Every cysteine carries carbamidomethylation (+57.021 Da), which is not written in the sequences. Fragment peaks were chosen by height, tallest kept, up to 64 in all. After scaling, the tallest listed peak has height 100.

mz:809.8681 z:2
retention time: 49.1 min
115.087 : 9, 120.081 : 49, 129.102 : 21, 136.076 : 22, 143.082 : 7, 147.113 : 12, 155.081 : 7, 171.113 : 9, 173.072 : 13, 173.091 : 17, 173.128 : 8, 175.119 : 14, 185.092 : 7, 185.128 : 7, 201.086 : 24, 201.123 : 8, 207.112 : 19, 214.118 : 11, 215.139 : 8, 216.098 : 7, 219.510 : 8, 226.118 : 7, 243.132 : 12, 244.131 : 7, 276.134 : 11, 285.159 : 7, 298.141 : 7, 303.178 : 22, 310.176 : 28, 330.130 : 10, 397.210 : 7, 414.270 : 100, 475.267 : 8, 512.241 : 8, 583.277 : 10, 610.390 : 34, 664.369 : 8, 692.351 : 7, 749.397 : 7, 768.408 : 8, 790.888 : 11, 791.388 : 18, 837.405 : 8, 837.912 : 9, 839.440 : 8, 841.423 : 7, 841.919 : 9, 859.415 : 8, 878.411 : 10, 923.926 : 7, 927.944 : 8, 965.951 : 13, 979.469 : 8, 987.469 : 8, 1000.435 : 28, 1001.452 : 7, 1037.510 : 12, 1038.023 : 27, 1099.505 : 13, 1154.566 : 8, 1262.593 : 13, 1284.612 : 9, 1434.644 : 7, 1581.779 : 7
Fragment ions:
1000.435	y7
136.076	imm Y
175.119	y1
1099.505	y8
185.128	b2
Suggested sequence: IAGDYVSEEVW(diox)YR
Probability correct: 35%
Neutral mass: 1617.722 Da

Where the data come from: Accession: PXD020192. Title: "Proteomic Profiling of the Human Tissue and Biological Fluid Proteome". Sample species: Homo sapiens. Protein digestion was performed with trypsin. The instrument in this experiment was Q Exactive HF; ions were fragmented by HCD.